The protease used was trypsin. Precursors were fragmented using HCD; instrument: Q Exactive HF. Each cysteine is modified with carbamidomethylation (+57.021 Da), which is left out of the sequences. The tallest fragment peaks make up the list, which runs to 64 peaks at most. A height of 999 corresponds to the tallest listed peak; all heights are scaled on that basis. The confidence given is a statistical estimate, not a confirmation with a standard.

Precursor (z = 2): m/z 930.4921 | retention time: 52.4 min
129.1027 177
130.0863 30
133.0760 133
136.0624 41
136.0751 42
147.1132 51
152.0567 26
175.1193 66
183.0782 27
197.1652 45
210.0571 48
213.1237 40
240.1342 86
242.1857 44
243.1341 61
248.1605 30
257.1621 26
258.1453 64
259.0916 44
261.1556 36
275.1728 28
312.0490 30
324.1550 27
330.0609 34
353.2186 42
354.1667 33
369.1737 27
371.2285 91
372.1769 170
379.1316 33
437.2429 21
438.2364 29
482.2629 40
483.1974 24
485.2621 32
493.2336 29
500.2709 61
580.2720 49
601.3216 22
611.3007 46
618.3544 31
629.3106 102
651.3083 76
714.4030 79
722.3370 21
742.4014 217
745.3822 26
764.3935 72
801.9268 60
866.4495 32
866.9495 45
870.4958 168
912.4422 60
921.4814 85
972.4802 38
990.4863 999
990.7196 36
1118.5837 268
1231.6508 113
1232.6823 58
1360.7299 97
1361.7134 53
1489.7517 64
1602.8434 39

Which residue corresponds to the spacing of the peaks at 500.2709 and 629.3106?
A residue mass of 129.0426, that of glutamate (E), matches the observed gap of 129.0397.

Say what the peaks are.
175.1193 y1+ +R, 493.2336 y5+, 580.2720 y6+ +S, 651.3083 y7+ +A, 764.3935 y8+ +I, 990.4863 y10+ +PE, 1118.5837 y11+ +K, 1231.6508 y12+ +L, 1360.7299 y13+ +E, 1489.7517 y14+ +E, 745.3822 y14++, 1602.8434 y15+ +I, 801.9268 y15++, 866.4495 y16++ +E, 258.1453 b2+ +KE, 371.2285 b3+ +I, 500.2709 b4+ +E, 629.3106 b5+ +E, 742.4014 b6+ +L, 870.4958 b7+ +K, 972.4802 y10-H2O+, 240.1342 b2-H2O+, 353.2186 b3-H2O+, 482.2629 b4-H2O+, 611.3007 b5-H2O+, 601.3216 a5+, 714.4030 a6+, 921.4814 p-H2O++, 242.1857 internal LK, 243.1341 internal EI, 259.0916 internal EE, 354.1667 internal EIE-H2O, 372.1769 internal EIE, 485.2621 internal IEEL, 866.9495 y16++ iso1

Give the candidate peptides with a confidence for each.
  KEIEELKPEIASSGSSR: 0.99

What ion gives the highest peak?
Peak at m/z 990.4863, assigned y10+: the last 10 residues (PEIASSGSSR), charge 1+.

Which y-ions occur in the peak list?
y1, y5, y6, y7, y8, y10, y11, y12, y13, y14, y15 and y16.